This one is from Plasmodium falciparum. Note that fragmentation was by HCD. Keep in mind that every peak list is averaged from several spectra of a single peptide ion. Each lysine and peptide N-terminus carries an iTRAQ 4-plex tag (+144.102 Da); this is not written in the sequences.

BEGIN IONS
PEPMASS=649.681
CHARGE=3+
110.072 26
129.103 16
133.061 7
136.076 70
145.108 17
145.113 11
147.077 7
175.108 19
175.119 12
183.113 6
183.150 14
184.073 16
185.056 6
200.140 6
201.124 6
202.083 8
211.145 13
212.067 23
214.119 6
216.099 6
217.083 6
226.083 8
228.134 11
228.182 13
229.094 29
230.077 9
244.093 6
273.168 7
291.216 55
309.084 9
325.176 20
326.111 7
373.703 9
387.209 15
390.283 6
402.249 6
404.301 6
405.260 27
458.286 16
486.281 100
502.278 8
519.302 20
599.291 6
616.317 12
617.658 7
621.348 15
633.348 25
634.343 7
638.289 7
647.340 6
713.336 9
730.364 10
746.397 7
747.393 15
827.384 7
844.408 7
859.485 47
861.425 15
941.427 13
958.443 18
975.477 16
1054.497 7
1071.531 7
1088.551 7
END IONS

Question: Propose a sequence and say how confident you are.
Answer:
  QNVYPLLNNNNNNK - near certain

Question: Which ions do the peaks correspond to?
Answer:
136.08	Y immonium
145.11	intact tag
183.15	internal PL-28
200.14	internal LN-28
211.15	internal PL
214.12	internal NV
228.13	internal LN
229.09	internal NN
273.17	b1
291.22	y1
387.21	b2
405.26	y2
458.29	a3
486.28	b3
502.28	y3-17
519.30	y3
616.32	y4-17
633.35	y4
634.34	y4 13C
730.36	y5-17
746.40	b5
747.39	y5
844.41	y6-17
859.49	b6
861.43	y6
958.44	y7-17
975.48	y7
1071.53	y8-17
1088.55	y8

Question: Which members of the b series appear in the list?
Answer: b1, b2, b3, b5 and b6.

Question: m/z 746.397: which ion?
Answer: The peak at m/z 746.397 is assigned to b5, which represents the first 5 residues (QNVYP), charge 1+.

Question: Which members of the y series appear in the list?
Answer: y1, y2, y3, y4, y5, y6, y7 and y8.